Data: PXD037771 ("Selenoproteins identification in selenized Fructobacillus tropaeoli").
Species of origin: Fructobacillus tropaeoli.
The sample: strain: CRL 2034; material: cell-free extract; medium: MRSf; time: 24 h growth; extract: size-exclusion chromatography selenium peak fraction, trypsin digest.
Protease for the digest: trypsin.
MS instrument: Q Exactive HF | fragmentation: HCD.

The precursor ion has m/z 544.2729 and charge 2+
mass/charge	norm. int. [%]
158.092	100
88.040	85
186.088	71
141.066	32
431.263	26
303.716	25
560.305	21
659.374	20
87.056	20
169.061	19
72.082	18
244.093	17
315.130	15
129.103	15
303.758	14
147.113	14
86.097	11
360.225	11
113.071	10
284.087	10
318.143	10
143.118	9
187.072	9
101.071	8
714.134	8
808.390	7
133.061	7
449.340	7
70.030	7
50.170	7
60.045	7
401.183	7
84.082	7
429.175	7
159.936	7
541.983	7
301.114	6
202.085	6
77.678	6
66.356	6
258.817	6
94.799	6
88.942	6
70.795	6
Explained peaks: {"147.113": "y1 +K", "360.225": "y3 +NV", "431.263": "y4 +A", "560.305": "y5 +E", "659.374": "y6 +V", "186.088": "b2 +NA", "301.114": "b3 +D", "429.175": "b4 +Q", "129.103": "y1-H2O", "169.061": "b2-NH3", "284.087": "b3-NH3", "87.056": "a1", "158.092": "a2", "187.072": "int AD", "244.093": "int DQ", "315.130": "int ADQ", "72.082": "V immonium", "84.082": "K-NH3 immonium", "88.040": "D immonium", "101.071": "Q immonium"}
Assignment: NADQVEANVK (very high, 99%)
PTMs: none; Elemental formula: C44H74N14O18; Calculated mass: 1086.5306 Da; Intensity explained: 69%; Bond coverage: 7 of 9; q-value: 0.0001; Protein's organism: Fructobacillus tropaeoli; Neutral mass: 1086.531 Da